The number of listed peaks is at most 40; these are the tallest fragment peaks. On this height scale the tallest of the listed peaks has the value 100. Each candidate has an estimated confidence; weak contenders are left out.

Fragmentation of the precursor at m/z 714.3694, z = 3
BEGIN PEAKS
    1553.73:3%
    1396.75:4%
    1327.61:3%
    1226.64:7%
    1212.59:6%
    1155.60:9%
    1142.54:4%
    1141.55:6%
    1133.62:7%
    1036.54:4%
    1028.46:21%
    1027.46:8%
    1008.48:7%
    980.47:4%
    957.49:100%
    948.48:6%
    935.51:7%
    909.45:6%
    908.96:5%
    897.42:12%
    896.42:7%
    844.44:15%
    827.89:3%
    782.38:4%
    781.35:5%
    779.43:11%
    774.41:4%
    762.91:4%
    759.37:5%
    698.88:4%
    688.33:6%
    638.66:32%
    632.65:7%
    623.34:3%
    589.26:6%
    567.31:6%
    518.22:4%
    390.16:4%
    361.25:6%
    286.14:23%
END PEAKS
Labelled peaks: nothing assigned
Interpretation: none found
Measured neutral mass: 2140.086 Da

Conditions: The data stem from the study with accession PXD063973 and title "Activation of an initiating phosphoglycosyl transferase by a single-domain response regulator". The sample material stems from Myxococcus xanthus DK 1622. The sample: strain: DK1622 background; material: cells. The protease used was trypsin. Mass spectrometer Orbitrap Exploris 480, fragmentation HCD.